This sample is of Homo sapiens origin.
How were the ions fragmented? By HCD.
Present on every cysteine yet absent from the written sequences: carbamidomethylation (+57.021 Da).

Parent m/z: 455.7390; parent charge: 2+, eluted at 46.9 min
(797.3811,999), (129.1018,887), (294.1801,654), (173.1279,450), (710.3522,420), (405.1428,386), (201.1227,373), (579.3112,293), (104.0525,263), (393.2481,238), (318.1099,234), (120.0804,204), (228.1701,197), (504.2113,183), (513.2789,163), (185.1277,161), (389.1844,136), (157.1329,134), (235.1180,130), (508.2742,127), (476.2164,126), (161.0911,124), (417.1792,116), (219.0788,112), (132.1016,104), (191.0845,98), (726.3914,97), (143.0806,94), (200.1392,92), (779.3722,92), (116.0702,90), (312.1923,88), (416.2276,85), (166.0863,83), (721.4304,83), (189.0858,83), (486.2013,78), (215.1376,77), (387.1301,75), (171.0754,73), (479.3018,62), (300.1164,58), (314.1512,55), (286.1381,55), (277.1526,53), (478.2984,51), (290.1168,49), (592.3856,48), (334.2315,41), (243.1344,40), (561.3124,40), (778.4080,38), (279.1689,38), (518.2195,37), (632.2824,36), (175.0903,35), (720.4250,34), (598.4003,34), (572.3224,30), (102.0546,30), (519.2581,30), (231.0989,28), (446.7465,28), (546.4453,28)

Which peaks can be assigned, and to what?
y1 +F = 166.0863; y2 +K = 294.1801; y3 +V = 393.2481; y4 +D = 508.2742; y5 +A = 579.3112; y6 +M = 710.3522; y7 +S = 797.3811; b2 +IS = 201.1227; y2-NH3 = 277.1526; y7-H2O = 779.3722; b3-H2O = 314.1512; a2 = 173.1279; internal SM-CO = 191.0845; internal SM = 219.0788; internal VK = 228.1701; internal ADV = 286.1381; internal SMA = 290.1168; internal MAD = 318.1099; internal SMAD = 405.1428; internal MADV = 417.1792; immonium M = 104.0525; immonium F = 120.0804

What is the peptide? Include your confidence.
ISMADVKF - 0.99

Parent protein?
Scaffold protein ILK (ILK, Q13418), residues 335 to 342.

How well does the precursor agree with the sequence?
Compared with the calculated m/z (455.7388), the error amounts to +0.5 ppm.

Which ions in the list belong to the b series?
b2.

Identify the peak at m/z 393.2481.
The identity of the m/z 393.2481 peak is y3: the last 3 residues (VKF), charge 1+.